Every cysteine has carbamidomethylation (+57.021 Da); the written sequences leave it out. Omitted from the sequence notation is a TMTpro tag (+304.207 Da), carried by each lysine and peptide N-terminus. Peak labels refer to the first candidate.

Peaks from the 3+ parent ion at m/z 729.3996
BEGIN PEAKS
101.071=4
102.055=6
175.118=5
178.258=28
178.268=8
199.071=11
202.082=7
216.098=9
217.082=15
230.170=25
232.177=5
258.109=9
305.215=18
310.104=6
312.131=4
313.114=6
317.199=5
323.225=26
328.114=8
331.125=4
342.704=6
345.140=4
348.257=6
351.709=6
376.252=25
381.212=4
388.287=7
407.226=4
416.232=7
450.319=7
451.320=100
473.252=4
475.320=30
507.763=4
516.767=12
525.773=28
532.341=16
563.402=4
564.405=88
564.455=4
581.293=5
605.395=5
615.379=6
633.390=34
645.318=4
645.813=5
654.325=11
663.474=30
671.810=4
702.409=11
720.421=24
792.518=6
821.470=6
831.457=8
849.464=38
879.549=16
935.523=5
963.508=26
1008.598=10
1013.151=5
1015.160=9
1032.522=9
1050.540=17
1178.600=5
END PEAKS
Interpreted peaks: 451.320 y1+, 564.405 y2+, 663.474 y3+, 792.518 y4+, 879.549 y5+, 1008.598 y6+, 376.252 b1+, 475.320 b2+, 532.341 b3+, 633.390 b4+, 720.421 b5+, 849.464 b6+, 963.508 b7+, 1050.540 b8+, 1178.600 b9+, 615.379 b4-H2O+, 702.409 b5-H2O+, 831.457 b6-H2O+, 1032.522 b8-H2O+, 348.257 a1+, 605.395 a4+, 821.470 a6+, 199.071 SE-H2O internal, 202.082 NS internal, 216.098 SQ internal, 217.082 SE internal, 258.109 QE internal, 313.114 SEN-H2O internal, 331.125 SEN internal, 345.140 SQE internal, 101.071 immonium Q, 102.055 immonium E, 305.215 cleaved tag
Sequences that fit: {"AVGTSENSQESEVIK": "firm, 99%"}
Molecular formula: C80[13C]14H158N20[15N]4O34
Precursor error: +2.1 ppm
Explained intensity: 70%
Protein: Myomesin 2 (Myom2, Q14BI5)
Protein positions: 689-703
Protein's organism: Mus musculus
Neutral mass: 2185.177 Da
Cleavage: one end was not made by the enzyme
Stretches of unproven order: none

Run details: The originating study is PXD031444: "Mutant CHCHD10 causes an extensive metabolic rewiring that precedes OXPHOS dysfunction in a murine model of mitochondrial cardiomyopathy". The biological material was derived from Mus musculus. The sample: material: heart. Proteins were proteolysed with trypsin. Fragmentation: HCD; instrument: Orbitrap Fusion Lumos.